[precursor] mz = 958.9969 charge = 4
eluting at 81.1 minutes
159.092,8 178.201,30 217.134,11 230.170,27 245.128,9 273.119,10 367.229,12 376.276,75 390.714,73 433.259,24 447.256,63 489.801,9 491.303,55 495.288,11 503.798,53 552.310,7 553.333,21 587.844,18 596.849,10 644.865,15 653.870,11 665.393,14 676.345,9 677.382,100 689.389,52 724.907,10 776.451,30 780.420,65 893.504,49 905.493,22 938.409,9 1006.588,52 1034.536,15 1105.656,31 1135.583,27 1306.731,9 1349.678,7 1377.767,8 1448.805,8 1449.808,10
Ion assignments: 159.092 (imm W), 217.134 (PF-CO internal), 230.170 (intact tag), 245.128 (PF internal), 273.119 (SNA internal), 367.229 (b(1)), 376.276 (y(1)), 390.714 (b(5)++), 447.256 (b(6)++), 491.303 (y(2)), 495.288 (b(2)), 503.798 (b(7)++), 552.310 (b(3)), 553.333 (b(8)++), 587.844 (b(9)-H2O++), 596.849 (b(9)++), 644.865 (b(10)-H2O++), 653.870 (b(10)++), 665.393 (b(4)), 676.345 (PFFGNL internal), 677.382 (y(3)), 689.389 (b(11)++), 724.907 (b(12)++), 776.451 (y(4)), 780.420 (b(5)), 893.504 (b(6)), 905.493 (y(5)), 1006.588 (b(7)), 1034.536 (y(6)), 1105.656 (b(8)), 1135.583 (y(7)), 1306.731 (b(10)), 1349.678 (y(9)), 1377.767 (b(11)), 1448.805 (b(12)), 1449.808 (b(12) iso1)
Call: (tmt)-HQGIDILVSNAAVNPFFGNLM(ox)DVTEEVWDK(tmt)
Est. probability: 99%
Modified residues: a TMT 6/10/11-plex tag on the N-terminus, oxidation on M21 and a TMT 6/10/11-plex tag on K30; Cleavages seen: 20 of 29; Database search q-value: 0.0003; From protein: Dehydrogenase/reductase SDR family member 4 (Dhrs4, Q99LB2); Position in protein: 108-137; Organism: Mus musculus

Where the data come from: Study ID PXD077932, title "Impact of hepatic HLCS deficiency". The origin of the sample is Mus musculus. Conditions of this sample: run type: fraction series; material: liver; genotype: Hlcs floxed; time: 24 h fasted; tmt mix: eGFP-injected control and iCre-injected Hlcs liver knockout; fraction: 9. Proteolytic enzyme: trypsin. The peptide ions were fragmented by HCD; the mass spectrometer was Orbitrap Fusion Lumos.